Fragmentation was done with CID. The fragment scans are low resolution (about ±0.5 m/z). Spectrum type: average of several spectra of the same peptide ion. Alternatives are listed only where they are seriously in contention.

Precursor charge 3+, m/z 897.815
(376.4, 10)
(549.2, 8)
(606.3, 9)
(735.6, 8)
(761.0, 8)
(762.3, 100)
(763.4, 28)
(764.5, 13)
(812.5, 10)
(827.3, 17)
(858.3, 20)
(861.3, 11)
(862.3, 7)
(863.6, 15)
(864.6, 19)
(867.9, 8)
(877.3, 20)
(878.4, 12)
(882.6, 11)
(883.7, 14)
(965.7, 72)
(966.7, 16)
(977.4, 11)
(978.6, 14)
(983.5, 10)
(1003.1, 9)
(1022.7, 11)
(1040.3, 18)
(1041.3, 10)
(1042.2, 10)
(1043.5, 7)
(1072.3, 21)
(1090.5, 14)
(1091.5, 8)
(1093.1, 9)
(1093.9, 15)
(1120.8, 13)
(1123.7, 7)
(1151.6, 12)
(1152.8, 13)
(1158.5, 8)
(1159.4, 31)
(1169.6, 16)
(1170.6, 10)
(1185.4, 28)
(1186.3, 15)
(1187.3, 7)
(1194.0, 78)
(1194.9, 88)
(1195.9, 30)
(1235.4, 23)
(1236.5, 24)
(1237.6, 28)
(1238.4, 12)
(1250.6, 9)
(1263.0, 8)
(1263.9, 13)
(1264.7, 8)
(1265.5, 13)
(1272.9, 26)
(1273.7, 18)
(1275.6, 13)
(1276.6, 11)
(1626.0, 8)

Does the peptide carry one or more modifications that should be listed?
Yes, the peptide is modified: an iTRAQ 8-plex tag on the N-terminus, an iTRAQ 8-plex tag on K8 and carbamidomethylation on C14.

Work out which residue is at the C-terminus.
Residue: arginine (R).

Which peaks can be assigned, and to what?
549.2,y4
762.3,y6
877.3,y7
1040.3,y8
1169.6,y9
858.3,y11^2+
1043.5,y14^2+
1093.1,y15^2+
1158.5,y16^2+
376.4,b1
606.3,b3
977.4,b6
1090.5,b7
965.7,b11^2+
1022.7,b12^2+
1072.3,b13^2+
1194.0,b15-H2O^2+ or b15-NH3^2+
763.4,y6 M+1
878.4,y7 M+1
1041.3,y8 M+1
1091.5,b7 M+1
1170.6,y9 M+1

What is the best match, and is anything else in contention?
1) [iTRAQ8plex]-AMVEELLK[iTRAQ8plex]EYDNVC[Carbamidomethyl]TLR (confident)